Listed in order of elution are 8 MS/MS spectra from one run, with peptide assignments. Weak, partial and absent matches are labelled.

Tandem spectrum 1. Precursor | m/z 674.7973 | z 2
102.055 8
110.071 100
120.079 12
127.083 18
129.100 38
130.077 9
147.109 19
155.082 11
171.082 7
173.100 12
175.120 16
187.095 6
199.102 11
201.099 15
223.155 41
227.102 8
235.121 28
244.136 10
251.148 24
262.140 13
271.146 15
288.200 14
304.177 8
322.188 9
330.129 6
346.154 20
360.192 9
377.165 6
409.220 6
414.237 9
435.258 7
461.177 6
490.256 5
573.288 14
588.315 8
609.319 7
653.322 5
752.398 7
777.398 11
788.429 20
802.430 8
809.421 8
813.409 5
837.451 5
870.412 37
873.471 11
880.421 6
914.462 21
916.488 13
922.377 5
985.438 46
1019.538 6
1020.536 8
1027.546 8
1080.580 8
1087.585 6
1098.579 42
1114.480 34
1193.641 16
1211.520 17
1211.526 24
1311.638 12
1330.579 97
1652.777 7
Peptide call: HPEN(+0.98)GGFAEYAR (confident, 99%)
Backbone bonds with an ion: 6 of 11
Residues the ladder does not order: G5-E9, Y10-A11
Labelled peaks: {"imm. H": 110.071, "y9": 985.438, "y8": 870.412, "y10": 1114.480, "b2": 235.121, "y11": 1211.526, "b3-H2O": 346.154, "y1": 175.120, "imm. F": 120.079, "imm. E": 102.055, "b4-H2O": 461.177, "y3": 409.220, "b9-H2O": 922.377}

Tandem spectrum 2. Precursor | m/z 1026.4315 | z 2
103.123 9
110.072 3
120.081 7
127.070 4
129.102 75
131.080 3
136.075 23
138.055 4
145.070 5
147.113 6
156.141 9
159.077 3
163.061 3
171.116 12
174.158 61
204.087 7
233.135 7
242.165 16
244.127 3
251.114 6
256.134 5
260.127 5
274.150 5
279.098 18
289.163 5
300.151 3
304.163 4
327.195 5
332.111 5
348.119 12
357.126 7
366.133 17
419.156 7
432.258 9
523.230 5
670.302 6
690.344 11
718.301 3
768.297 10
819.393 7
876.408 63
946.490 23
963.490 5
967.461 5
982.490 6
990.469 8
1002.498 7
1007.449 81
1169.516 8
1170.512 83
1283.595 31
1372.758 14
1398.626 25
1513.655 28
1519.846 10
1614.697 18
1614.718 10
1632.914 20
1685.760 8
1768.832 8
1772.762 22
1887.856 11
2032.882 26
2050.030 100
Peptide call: YDSATDDLYMGEEEKER picked at isotope +1 (confident, 99%)
Backbone bonds with an ion: 13 of 16
Residues the ladder does not order: Y1-D2, E16-R17
Labelled peaks: {"y9": 1170.512, "y8": 1007.449, "y7": 876.408, "y10": 1283.595, "y12": 1513.655, "y11": 1398.626, "imm. Y": 136.075, "y15": 1772.762, "b2": 279.098, "y13": 1614.697, "b3": 366.133, "b3-H2O": 348.119, "y5": 690.344, "y3": 432.258, "b4-H2O": 419.156, "y6": 819.393, "int(TDD)": 332.111, "int(SAT)": 260.127, "y2": 304.163, "int(SA)": 159.077}

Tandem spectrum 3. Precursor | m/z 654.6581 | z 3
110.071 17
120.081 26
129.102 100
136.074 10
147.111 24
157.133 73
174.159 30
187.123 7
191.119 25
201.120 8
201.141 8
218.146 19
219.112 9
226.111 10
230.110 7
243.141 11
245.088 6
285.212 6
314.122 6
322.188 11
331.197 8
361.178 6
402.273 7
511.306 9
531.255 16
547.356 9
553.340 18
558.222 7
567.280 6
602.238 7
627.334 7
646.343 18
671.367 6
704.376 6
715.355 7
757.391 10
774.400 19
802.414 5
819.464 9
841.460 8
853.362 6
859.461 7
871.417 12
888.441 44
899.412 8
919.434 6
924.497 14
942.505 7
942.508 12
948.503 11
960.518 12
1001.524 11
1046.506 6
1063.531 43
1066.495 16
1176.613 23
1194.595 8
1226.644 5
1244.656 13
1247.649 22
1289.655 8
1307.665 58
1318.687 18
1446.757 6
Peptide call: AIDDTQAAIDESTNELKK (confident, 99%)
Backbone bonds with an ion: 9 of 17
Residues the ladder does not order: A1-D4, S12-K17
Labelled peaks: {"y1-H2O": 129.102, "a2": 157.133, "y9": 1063.531, "y1": 147.111, "y10": 1176.613, "y11": 1247.649, "y14++": 774.400, "y12": 1318.687, "y8": 948.503, "y7": 819.464, "y13-NH3++": 715.355, "y13": 1446.757, "y9-NH3": 1046.506}

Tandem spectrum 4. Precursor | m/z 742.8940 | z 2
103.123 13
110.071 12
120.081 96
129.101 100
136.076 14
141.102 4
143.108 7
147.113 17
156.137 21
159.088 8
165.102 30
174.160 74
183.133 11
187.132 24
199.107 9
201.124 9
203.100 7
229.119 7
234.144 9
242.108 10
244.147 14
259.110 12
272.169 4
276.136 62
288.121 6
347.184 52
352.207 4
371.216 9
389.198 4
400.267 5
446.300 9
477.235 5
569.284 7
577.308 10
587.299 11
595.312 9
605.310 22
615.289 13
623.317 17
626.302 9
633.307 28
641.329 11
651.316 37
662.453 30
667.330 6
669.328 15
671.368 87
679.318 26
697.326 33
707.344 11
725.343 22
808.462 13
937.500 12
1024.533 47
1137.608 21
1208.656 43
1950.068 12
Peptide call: FQAISEAYQVLSK picked at isotope +1 (confident, 99%)
Backbone bonds with an ion: 8 of 12
Residues the ladder does not order: F1-Q2, A7-Q9, V10-L11
Labelled peaks: {"y1-H2O": 129.101, "imm. F": 120.081, "b2": 276.136, "y9": 1024.533, "y11": 1208.656, "y10": 1137.608, "y1": 147.113, "imm. Y": 136.076, "y7": 808.462, "b2-NH3": 259.110, "y8": 937.500, "y2": 234.144, "y4": 446.300, "int(SEA)": 288.121}

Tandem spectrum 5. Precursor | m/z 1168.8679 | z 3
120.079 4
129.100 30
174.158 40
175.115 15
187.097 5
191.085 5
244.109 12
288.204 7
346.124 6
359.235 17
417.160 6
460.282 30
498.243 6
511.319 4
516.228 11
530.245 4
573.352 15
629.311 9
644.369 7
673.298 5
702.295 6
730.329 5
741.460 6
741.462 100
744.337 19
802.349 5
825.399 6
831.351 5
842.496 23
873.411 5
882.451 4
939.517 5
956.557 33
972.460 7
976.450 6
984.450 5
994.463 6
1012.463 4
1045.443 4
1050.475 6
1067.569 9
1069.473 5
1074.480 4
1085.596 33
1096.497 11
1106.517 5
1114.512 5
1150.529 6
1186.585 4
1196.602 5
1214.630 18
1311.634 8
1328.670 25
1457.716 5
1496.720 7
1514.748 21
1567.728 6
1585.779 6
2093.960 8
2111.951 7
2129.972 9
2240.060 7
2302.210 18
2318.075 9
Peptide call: VASEEIDVEDELTNEDEAGENEENTPALTAIR picked at isotope +2 (probable, 85%); or VASEEIDVEDELTNEDEAGENEENTPALTALR picked at isotope +2 (unlikely, 10%)
The sequence fits with Ile and with Leu.
Backbone bonds with an ion: 16 of 31
Residues the ladder does not order: V1-E5, V8-E9, D10-E17, P26-L28, I31-R32
Labelled peaks for the first candidate: {"y7": 741.462, "y9": 956.557, "y10": 1085.596, "y4": 460.282, "y12": 1328.670, "y8": 842.496, "y14": 1514.748, "b7": 744.337, "y11": 1214.630, "y3": 359.235, "b5": 516.228, "b6": 629.311, "y10-H2O": 1067.569, "y12-NH3": 1311.634, "y2": 288.204, "b9": 972.460, "y14-H2O": 1496.720, "int(SEE)": 346.124, "y15": 1585.779, "b8-H2O": 825.399, "int(ASEE)": 417.160, "y13": 1457.716, "y9-NH3": 939.517, "b10-H2O": 1069.473}

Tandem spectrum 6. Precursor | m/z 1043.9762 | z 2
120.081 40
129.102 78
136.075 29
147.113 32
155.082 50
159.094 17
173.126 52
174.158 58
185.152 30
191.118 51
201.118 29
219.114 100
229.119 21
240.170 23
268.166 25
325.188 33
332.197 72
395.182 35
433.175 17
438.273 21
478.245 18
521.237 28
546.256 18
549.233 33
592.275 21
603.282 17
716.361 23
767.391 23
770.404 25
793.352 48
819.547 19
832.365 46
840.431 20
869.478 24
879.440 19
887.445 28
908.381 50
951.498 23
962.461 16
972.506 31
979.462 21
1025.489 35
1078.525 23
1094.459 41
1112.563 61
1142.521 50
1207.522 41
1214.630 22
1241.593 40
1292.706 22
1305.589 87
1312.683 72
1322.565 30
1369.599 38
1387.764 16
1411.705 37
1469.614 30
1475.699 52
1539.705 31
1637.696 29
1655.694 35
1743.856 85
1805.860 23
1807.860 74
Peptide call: AFLVGEFNNWDSNANEMK picked at isotope +1 (confident, 99%)
Backbone bonds with an ion: 11 of 17
Residues the ladder does not order: A1-F2, G5-E6, S12-N13, N15-M17
Labelled peaks: {"b2": 219.114, "y1-H2O": 129.102, "b3": 332.197, "a2": 191.118, "y8": 908.381, "y7": 793.352, "y9": 1094.459, "imm. F": 120.081, "y14": 1655.694, "y1": 147.113, "y11": 1322.565, "y12": 1469.614, "y14-H2O": 1637.696, "y4": 521.237, "y5": 592.275, "imm. W": 159.094}

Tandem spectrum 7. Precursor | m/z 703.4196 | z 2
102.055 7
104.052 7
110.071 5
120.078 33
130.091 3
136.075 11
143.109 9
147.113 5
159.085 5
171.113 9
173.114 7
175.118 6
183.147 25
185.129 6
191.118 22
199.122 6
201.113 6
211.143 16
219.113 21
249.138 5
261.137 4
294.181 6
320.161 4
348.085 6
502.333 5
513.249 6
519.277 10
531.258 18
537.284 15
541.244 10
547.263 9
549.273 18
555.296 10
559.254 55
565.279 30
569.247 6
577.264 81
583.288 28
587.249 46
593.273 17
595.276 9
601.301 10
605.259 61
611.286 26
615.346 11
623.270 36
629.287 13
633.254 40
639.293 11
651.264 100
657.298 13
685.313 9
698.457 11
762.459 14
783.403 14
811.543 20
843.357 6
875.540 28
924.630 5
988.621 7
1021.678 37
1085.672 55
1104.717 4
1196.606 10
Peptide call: AFTPIIM(+15.99)LTILR picked at isotope +1 (confident, 99%)
Backbone bonds with an ion: 7 of 11
Residues the ladder does not order: A1-F2, M7-L8, T9-L11
Labelled peaks: {"y9": 1085.672, "y9-CH4SO": 1021.678, "imm. F": 120.078, "y7": 875.540, "a2": 191.118, "b2": 219.113, "y7-CH4SO": 811.543, "y6": 762.459, "y6-CH4SO": 698.457, "y8": 988.621, "imm. M": 104.052, "y1": 175.118, "y8-CH4SO": 924.630, "y4": 502.333, "b3": 320.161}

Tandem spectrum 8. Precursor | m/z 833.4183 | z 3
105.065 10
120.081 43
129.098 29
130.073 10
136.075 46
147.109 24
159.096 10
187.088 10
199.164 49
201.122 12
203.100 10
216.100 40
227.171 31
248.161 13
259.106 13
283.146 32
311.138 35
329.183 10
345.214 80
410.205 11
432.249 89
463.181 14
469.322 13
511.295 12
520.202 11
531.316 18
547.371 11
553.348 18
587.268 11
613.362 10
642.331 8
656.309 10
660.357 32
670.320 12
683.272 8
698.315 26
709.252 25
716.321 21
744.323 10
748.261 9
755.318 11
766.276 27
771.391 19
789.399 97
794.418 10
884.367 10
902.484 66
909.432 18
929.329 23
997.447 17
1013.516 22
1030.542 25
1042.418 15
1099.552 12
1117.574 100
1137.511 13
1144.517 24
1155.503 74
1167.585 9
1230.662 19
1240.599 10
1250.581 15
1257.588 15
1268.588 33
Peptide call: unassigned

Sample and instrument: Proteins were proteolysed with trypsin.